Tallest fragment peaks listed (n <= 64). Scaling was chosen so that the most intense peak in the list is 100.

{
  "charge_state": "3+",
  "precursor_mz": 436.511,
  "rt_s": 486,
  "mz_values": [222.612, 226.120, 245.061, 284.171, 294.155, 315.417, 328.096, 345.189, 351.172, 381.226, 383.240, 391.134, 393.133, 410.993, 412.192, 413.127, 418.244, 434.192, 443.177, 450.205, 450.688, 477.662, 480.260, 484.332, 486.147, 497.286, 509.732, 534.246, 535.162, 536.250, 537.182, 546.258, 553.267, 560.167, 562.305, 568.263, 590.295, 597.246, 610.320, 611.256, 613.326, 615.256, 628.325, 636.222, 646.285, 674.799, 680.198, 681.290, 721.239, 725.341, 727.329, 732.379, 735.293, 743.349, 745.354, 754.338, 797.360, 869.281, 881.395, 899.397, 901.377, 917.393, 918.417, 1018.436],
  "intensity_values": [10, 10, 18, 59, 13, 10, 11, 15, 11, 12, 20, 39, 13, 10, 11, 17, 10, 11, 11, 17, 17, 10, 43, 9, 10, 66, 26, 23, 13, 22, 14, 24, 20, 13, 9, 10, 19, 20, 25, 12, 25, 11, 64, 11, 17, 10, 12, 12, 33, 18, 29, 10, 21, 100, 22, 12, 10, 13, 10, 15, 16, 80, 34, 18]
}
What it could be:
* C[Propionamide]DTC[Propionamide]DMNVHK 99%
Modifications: propionamide on C1 and propionamide on C4
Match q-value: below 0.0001
Measured neutral mass: 1306.511 Da
Residues the ladder does not order: C1-D2, H9-K10
Fragment ions: 284.17 = y2 | 383.24 = y3 | 391.13 = b3 | 450.21 = y7-H2O++ | 450.69 = y7-NH3++ | 480.26 = y4-NH3 | 497.29 = y4 | 509.73 = y8++ | 535.16 = internal-C[Propionamide]DMN | 628.33 = y5 | 680.20 = b5 | 725.34 = y6-H2O | 743.35 = y6 | 899.40 = y7-H2O | 917.39 = y7 | 1018.44 = y8

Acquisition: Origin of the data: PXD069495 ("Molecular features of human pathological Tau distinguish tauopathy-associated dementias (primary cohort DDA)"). The origin of the sample is Homo sapiens. Experimental condition: material: cerebral cortex; clinical group: Alzheimer disease; extract: sarkosyl-insoluble fraction. Protease for the digest: trypsin. Mass spectrometer: timsTOF Pro.